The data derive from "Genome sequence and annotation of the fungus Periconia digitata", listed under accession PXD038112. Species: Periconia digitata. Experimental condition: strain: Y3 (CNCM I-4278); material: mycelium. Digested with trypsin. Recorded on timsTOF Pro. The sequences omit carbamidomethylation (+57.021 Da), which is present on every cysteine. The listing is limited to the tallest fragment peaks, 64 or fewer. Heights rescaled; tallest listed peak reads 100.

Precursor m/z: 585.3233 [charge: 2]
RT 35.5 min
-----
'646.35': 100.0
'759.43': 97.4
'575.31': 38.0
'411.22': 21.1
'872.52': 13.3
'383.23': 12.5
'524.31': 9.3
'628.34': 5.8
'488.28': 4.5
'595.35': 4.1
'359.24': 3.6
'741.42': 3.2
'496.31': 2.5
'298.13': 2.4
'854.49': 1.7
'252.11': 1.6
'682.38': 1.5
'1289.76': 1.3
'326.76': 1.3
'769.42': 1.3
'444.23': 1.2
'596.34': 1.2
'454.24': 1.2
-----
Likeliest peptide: [-17.0265]-QSVILASEALR
Certainty: 99%
Could also be: nothing close
Modifications: cyclisation to pyroglutamate on the N-terminus | Molecular formula: C51H88N14O17 | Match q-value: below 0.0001 | From protein: Band 7 domain-containing protein (PDIGIT_LOCUS1029, A0A9W4XDM8) | Species: Periconia digitata | Observed mass: 1168.632 Da | Order not shown by the fragments: Q1-V3, A9-R11
Fragment assignments: 646.35 [y6]; 759.43 [y7]; 575.31 [y5]; 411.22 [b4]; 872.52 [y8]; 383.23 [a4]; 524.31 [b5]; 628.34 [y6-H2O]; 488.28 [y4]; 595.35 [b6]; 359.24 [y3]; 741.42 [y7-H2O]; 496.31 [a5]; 298.13 [b3]; 854.49 [y8-H2O]; 682.38 [b7]